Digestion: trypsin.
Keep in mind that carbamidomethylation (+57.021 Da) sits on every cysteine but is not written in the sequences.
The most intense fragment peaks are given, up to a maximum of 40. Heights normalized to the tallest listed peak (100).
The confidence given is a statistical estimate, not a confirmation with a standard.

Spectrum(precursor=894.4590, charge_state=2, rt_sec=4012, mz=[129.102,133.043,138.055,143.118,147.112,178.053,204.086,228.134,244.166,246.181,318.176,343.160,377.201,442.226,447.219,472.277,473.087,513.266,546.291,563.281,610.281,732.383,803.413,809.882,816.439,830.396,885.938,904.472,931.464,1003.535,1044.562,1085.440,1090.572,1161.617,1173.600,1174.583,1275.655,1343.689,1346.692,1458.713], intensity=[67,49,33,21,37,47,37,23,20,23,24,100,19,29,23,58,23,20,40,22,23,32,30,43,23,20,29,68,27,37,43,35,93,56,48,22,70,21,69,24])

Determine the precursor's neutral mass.
Neutral mass = 2 × (m/z − 1.00728) = 1786.903 Da.

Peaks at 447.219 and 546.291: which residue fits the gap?
The match is valine (V): gap 99.072, residue mass 99.068.

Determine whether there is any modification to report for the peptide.
No reportable modification.

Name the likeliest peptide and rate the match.
VGADVANASVTASVVENGK
How sure: high

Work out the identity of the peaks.
129.102 [a2]; 147.112 [y1]; 228.134 [b3]; 318.176 [y3]; 343.160 [b4]; 442.226 [b5]; 447.219 [y4]; 513.266 [b6]; 546.291 [y5]; 610.281 [b7-17]; 732.383 [y7]; 803.413 [y8]; 885.938 [p-17(2+)]; 904.472 [y9]; 1003.535 [y10]; 1090.572 [y11]; 1161.617 [y12]; 1275.655 [y13]; 1346.692 [y14]

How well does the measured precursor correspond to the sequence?
The m/z should be 894.4603 in theory, so the error is -1.5 ppm.

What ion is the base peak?
The identity of the m/z 343.160 peak is b4: the first 4 residues (VGAD), charge 1+.

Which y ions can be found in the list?
y1, y3, y4, y5, y7, y8, y9, y10, y11, y12, y13 and y14.